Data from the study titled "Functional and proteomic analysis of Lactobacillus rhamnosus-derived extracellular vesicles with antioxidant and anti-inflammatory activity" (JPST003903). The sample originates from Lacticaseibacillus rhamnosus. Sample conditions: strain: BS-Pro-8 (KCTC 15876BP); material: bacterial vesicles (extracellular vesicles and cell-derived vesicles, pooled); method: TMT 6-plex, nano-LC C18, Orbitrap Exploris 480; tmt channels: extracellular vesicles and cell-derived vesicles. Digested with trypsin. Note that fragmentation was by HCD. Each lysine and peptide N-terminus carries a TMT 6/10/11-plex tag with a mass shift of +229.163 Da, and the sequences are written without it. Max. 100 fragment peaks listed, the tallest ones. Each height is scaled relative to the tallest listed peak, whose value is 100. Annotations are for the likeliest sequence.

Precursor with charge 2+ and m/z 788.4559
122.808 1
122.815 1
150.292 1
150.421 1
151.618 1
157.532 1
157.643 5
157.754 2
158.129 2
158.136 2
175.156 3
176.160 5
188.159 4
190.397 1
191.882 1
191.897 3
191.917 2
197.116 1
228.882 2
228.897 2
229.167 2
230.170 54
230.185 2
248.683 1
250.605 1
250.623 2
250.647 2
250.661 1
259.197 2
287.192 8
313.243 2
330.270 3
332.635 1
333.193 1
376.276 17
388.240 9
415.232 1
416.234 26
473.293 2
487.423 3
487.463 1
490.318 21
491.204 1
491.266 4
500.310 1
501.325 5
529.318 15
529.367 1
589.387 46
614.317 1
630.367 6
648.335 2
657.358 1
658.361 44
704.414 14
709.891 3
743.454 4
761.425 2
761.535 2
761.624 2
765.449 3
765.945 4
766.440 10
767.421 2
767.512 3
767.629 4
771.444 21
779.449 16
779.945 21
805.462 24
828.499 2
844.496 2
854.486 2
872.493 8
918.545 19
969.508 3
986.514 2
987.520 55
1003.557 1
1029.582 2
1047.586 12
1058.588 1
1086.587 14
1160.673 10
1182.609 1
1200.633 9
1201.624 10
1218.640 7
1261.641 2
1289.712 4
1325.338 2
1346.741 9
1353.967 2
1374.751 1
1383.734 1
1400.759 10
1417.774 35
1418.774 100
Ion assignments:
m/z 987.520: b7
m/z 230.170: tag ion
m/z 589.387: y3
m/z 658.361: b4
m/z 416.234: b2
m/z 805.462: y5
m/z 490.318: y2
m/z 771.444: b5
m/z 779.945: parent-17(2+)
m/z 918.545: y6
m/z 376.276: y1
m/z 779.449: parent-18(2+)
m/z 529.318: b3
m/z 704.414: y4
m/z 1086.587: b8
m/z 1047.586: y7
m/z 1160.673: y8
m/z 1200.633: b9
m/z 388.240: a2
m/z 872.493: b6
m/z 287.192: b1
m/z 630.367: a4
m/z 501.325: a3
m/z 743.454: a5
m/z 1289.712: y9
m/z 969.508: b7-18
m/z 854.486: b6-18
m/z 259.197: a1
m/z 473.293: y2-17
m/z 1029.582: y7-18
m/z 844.496: a6
m/z 1058.588: a8
First choice: GELEITDVNK
Probability: 99%
Elemental formula: C63[13C]8H120N14[15N]2O23
Precursor error: +3.2 ppm
Matched intensity: 62%
Backbone bonds with an ion: 9 of 9
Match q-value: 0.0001
Observed mass: 1574.897 Da